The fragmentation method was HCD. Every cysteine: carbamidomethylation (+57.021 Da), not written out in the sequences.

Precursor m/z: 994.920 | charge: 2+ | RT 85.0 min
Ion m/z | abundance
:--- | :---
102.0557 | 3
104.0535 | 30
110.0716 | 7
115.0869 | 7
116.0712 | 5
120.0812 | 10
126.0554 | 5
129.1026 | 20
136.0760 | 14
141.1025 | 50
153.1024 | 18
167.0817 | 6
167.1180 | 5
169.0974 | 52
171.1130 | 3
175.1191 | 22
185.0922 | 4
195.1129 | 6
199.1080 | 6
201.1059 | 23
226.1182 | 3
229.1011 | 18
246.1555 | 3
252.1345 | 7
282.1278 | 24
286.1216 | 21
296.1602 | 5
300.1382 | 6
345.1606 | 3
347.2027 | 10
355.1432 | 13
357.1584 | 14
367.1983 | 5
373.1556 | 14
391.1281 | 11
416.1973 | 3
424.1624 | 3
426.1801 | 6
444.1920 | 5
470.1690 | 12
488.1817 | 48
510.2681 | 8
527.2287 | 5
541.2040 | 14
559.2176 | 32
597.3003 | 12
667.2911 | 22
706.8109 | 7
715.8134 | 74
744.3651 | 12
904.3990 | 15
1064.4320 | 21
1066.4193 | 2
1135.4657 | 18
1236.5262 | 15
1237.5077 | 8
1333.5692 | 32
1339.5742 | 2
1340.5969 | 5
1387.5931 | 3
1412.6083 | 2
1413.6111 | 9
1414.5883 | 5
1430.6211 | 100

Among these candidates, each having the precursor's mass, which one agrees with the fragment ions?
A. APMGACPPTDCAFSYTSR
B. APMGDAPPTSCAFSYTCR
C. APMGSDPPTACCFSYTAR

APMGSDPPTACCFSYTAR, labeled C. Series b and y, matched ions: 4 for A, 6 for B and 19 for C.

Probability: 99%
Annotated peaks: y1 (175.1191) | y2 (246.1555) | y3 (347.2027) | y4 (510.2681) | y5 (597.3003) | y6 (744.3651) | y7 (904.3990) | y8 (1064.4320) | y9 (1135.4657) | y10 (1236.5262) | y11 (1333.5692) | y11^2+ (667.2911) | y12 (1430.6211) | y12^2+ (715.8134) | b2 (169.0974) | b3 (300.1382) | b4 (357.1584) | b5 (444.1920) | b6 (559.2176) | y12-H2O (1412.6083) | y12-H2O^2+ (706.8109) | b3-H2O (282.1278) | b5-H2O (426.1801) | b6-H2O (541.2040) | a2 (141.1025) | a5 (416.1973) | internal PP-CO (167.1180) | internal PT-CO (171.1130) | internal PP (195.1129) | internal PT (199.1080) | internal PM-CO (201.1059) | internal PM (229.1011) | internal PMG (286.1216) | internal PPT (296.1602) | internal PPTA (367.1983) | internal PMGS (373.1556) | internal MGSD (391.1281) | internal PMGSD (488.1817) | internal PPTAC (527.2287) | immonium M (104.0535) | immonium F (120.0812) | immonium Y (136.0760)